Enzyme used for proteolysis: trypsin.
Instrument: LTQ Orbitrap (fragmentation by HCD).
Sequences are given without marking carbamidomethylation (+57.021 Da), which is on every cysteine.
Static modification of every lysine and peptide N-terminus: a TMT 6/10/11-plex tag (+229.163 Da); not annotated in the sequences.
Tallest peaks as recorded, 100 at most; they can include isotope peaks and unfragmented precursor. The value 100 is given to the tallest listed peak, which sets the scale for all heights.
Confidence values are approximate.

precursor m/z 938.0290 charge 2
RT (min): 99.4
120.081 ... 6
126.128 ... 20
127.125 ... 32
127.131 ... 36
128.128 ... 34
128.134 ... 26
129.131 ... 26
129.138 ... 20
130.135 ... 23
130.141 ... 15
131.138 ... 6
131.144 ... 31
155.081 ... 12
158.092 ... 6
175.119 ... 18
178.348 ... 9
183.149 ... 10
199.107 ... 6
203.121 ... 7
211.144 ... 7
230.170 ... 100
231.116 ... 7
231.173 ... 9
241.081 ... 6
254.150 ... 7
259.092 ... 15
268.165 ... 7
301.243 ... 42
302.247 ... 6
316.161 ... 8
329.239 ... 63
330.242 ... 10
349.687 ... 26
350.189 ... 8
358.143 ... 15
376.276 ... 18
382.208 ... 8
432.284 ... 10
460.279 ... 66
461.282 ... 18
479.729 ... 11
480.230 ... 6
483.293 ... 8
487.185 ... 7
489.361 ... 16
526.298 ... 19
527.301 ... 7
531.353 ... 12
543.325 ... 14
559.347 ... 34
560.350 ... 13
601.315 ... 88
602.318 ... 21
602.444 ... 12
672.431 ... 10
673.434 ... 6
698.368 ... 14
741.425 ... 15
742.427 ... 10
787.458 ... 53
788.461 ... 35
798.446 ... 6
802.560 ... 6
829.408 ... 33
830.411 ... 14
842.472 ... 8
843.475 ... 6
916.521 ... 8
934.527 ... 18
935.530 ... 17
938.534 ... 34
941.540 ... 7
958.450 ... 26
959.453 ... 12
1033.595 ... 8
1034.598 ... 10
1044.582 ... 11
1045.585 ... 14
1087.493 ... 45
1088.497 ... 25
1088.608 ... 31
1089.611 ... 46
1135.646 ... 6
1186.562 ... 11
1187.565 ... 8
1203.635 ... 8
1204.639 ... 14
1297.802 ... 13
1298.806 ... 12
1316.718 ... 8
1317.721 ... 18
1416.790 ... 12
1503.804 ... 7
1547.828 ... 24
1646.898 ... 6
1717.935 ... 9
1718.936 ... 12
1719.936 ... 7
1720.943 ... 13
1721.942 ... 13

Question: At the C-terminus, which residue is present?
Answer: R, that is, arginine.

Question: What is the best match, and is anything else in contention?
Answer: VMVLDFVTPTPLGTR - 0.99

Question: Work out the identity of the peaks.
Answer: 175.119 -> y1, 543.325 -> y5, 741.425 -> y7, 842.472 -> y8, 941.540 -> y9, 1088.608 -> y10, 1203.635 -> y11, 1316.718 -> y12, 329.239 -> b1, 460.279 -> b2, 559.347 -> b3, 672.431 -> b4, 787.458 -> b5, 934.527 -> b6, 1033.595 -> b7, 158.092 -> y1-NH3, 316.161 -> y3-NH3, 526.298 -> y5-NH3, 916.521 -> b6-H2O, 301.243 -> a1, 432.284 -> a2, 531.353 -> a3, 268.165 -> internal-PLG, 120.081 -> immonium F, 230.170 -> cleaved tag, 126.128 -> tag reporter, 127.125 -> tag reporter, 127.131 -> tag reporter, 128.128 -> tag reporter, 128.134 -> tag reporter, 129.131 -> tag reporter, 129.138 -> tag reporter, 130.135 -> tag reporter, 130.141 -> tag reporter, 131.138 -> tag reporter, 131.144 -> tag reporter, 231.173 -> cleaved tag iso1, 302.247 -> a1 iso1, 330.242 -> b1 iso1, 461.282 -> b2 iso1, 527.301 -> y5-NH3 iso1, 560.350 -> b3 iso1, 673.434 -> b4 iso1, 742.427 -> y7 iso1, 788.461 -> b5 iso1, 843.475 -> y8 iso1, 935.530 -> b6 iso1, 1034.598 -> b7 iso1

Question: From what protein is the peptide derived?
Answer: Thioredoxin reductase 1, cytoplasmic (TXNRD1, Q16881, Homo sapiens), residues 188 to 202.